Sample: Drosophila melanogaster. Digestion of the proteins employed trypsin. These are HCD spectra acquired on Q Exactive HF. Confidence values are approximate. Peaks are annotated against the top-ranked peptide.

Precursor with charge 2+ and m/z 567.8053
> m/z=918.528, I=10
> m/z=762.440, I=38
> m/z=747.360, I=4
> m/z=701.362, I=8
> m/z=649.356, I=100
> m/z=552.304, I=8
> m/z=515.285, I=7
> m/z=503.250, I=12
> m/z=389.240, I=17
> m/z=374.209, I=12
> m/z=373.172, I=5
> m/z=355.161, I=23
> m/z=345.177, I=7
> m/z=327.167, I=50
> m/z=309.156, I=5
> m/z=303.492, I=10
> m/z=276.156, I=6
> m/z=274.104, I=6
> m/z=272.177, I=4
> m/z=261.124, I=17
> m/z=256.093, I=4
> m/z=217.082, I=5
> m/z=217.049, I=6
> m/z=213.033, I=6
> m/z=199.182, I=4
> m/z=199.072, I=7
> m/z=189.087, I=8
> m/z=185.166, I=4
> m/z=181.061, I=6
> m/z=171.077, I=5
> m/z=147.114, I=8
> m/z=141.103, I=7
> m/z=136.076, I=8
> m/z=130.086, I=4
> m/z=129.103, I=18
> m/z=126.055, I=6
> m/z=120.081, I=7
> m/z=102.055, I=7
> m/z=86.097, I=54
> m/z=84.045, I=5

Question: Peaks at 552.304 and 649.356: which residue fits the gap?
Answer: Observed difference: 97.052. Matching residue: proline (P). Residue mass: 97.053.

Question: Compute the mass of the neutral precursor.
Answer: Computed: 1133.596 Da. Method: (m/z − 1.00728) × 2.

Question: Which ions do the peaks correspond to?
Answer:
y(5) 649.356
L/I immonium 86.097
y(6) 762.440
b(4)-H2O 355.161
y(1)-H2O 129.103
internal PY 261.124
y(3) 389.240
internal PYLE 503.250
internal IPY 374.209
y(8) 918.528
Y immonium 136.076
y(1) 147.114
a(2) 189.087
y(4) 552.304
b(2)-H2O 199.072
a(4) 345.177
a(1) 102.055
y(2) 276.156
b(3) 274.104
b(4) 373.172
b(2) 217.082
E-H2O immonium 84.045
b(3)-H2O 256.093
y(1)-NH3 130.086

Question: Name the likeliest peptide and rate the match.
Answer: ESGVIPYLEK
How sure: near certain, 99%
Alternatives: n/a